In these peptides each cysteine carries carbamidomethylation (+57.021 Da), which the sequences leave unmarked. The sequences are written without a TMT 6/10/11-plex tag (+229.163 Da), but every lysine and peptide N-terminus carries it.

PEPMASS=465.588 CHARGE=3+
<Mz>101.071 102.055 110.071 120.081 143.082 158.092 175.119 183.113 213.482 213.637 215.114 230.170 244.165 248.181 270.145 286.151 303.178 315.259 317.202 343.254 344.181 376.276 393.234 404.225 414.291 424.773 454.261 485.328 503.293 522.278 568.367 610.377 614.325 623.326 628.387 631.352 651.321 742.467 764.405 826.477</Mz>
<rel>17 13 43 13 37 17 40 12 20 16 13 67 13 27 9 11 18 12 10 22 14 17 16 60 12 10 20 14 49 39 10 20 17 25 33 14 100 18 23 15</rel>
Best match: YEELQVTAGR [confident, 99%]
Monoisotopic mass: 1393.7404 Da
Explained intensity: 56%
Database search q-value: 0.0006
Precursor neutral mass: 1393.742 Da
Peak identities: {"101.071": "imm Q", "102.055": "imm E", "158.092": "y1-NH3", "175.119": "y1", "215.114": "y2-NH3", "230.170": "cleaved tag", "286.151": "y3-NH3", "303.178": "y3", "393.234": "b1", "404.225": "y4", "503.293": "y5", "522.278": "b2", "614.325": "y6-NH3", "623.326": "a3", "631.352": "y6", "651.321": "b3", "764.405": "b4"}

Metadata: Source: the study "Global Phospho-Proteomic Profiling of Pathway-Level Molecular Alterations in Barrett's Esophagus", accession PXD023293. Sample source (organism): Homo sapiens. Recorded for this sample: material: esophageal biopsy; multiplexed: Barrett's esophagus, paired adjacent normal and non-Barrett's control biopsies. The peptides result from digestion with trypsin. Tandem mass spectra were obtained on Q Exactive HF-X. Processing: isotope clusters collapsed and converted to charge 1; other peaks left as measured.